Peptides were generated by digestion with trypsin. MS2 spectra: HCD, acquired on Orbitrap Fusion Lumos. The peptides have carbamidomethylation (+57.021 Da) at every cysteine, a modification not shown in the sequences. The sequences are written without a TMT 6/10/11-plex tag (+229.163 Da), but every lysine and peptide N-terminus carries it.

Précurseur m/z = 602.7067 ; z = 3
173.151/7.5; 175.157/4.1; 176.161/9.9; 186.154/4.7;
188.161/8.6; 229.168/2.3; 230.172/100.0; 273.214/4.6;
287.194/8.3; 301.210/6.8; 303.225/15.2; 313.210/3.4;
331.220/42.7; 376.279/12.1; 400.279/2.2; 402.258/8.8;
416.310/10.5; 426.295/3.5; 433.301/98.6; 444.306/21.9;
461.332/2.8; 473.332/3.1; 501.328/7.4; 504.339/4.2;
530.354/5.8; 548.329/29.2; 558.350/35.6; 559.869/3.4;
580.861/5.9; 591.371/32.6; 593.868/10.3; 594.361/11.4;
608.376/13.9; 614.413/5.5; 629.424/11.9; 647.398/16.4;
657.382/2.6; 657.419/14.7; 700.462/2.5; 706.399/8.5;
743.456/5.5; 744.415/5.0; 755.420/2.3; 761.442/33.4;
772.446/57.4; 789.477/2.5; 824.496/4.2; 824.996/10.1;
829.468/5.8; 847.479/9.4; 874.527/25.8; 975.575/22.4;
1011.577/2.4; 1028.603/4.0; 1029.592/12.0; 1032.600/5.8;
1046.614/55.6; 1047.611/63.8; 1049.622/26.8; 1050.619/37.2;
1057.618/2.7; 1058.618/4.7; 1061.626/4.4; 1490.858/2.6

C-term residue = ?
K, lysine.

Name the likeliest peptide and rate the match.
ATVLEKN[+0.9840]SAGK
Confidence: firm, 99%

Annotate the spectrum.
y(1)	376.279
y(2)	433.301
y(3)	504.339
y(4)	591.371
y(5)	706.399
b(1)	301.210
b(2)	402.258
b(3)	501.328
b(4)	614.413
b(5)	743.456
b(7)++	608.376
a(1)	273.214
a(3)	473.332
cleaved tag	230.172

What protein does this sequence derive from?
Putative cell wall binding repeat 2-containing protein (Dhaf_4483, B8FWI6), residues 804 to 814.

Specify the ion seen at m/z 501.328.
What appears at m/z 501.328 is b(3), namely the first 3 residues (ATV), charge 1+.

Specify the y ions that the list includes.
y1, y2, y3, y4 and y5.

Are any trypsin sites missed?
Number missed: 1, directly after K6.